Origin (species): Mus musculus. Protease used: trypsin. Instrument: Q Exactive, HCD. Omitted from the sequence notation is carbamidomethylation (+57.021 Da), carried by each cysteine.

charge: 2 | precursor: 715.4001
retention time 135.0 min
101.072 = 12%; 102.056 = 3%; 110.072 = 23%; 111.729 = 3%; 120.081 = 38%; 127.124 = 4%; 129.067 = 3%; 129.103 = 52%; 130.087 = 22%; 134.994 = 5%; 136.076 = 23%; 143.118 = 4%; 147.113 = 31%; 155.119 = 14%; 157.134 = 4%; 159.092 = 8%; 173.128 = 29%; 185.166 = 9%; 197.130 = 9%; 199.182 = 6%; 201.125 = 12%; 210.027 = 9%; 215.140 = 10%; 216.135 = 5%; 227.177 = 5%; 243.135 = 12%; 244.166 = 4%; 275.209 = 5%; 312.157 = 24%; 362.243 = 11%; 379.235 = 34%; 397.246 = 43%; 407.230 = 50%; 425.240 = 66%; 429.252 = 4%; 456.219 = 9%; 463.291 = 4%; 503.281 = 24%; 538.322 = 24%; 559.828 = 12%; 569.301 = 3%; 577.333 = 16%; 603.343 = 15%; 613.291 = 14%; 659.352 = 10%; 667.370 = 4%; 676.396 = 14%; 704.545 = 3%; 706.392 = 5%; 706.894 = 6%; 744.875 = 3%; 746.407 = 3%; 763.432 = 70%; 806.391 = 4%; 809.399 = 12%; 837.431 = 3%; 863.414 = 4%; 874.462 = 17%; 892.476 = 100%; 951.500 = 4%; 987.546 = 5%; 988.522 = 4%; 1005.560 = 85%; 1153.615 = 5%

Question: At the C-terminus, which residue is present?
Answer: The residue is lysine (K).

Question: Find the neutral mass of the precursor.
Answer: First m/z − 1.00728, then × 2: 1428.786 Da.

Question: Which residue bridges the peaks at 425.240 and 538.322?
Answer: That is a gap of 113.082, so it matches leucine or isoleucine (L/I) (residue mass 113.084).

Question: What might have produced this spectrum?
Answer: (pyro)-QISILESVNTSKK
ID confidence: 99%

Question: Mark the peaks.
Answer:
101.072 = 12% imm(Q); 102.056 = 3% imm(E); 110.072 = 23% ?; 111.729 = 3% ?; 120.081 = 38% ?; 127.124 = 4% ?; 129.067 = 3% ?; 129.103 = 52% y1-H2O; 130.087 = 22% y1-NH3; 134.994 = 5% ?; 136.076 = 23% ?; 143.118 = 4% ?; 147.113 = 31% y1; 155.119 = 14% ?; 157.134 = 4% ?; 159.092 = 8% ?; 173.128 = 29% int. IS-CO; 185.166 = 9% ?; 197.130 = 9% a2; 199.182 = 6% int. IL-CO; 201.125 = 12% int. IS; 210.027 = 9% ?; 215.140 = 10% int. LE-CO; 216.135 = 5% int. SK; 227.177 = 5% int. IL; 243.135 = 12% int. LE; 244.166 = 4% ?; 275.209 = 5% y2; 312.157 = 24% b3; 362.243 = 11% y3; 379.235 = 34% ?; 397.246 = 43% a4; 407.230 = 50% b4-H2O; 425.240 = 66% b4; 429.252 = 4% ?; 456.219 = 9% ?; 463.291 = 4% y4; 503.281 = 24% y9²⁺; 538.322 = 24% b5; 559.828 = 12% y10²⁺; 569.301 = 3% ?; 577.333 = 16% y5; 603.343 = 15% y11²⁺; 613.291 = 14% ?; 659.352 = 10% ?; 667.370 = 4% b6; 676.396 = 14% y6; 704.545 = 3% ?; 706.392 = 5% precursor-H2O²⁺; 706.894 = 6% precursor-NH3²⁺; 744.875 = 3% ?; 746.407 = 3% y7-NH3; 763.432 = 70% y7; 806.391 = 4% ?; 809.399 = 12% ?; 837.431 = 3% ?; 863.414 = 4% ?; 874.462 = 17% y8-H2O; 892.476 = 100% y8; 951.500 = 4% ?; 987.546 = 5% y9-H2O; 988.522 = 4% y9-NH3; 1005.560 = 85% y9; 1153.615 = 5% ?

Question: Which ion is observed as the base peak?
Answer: m/z 892.476 is y8: the last 8 residues (ESVNTSKK), charge 1+.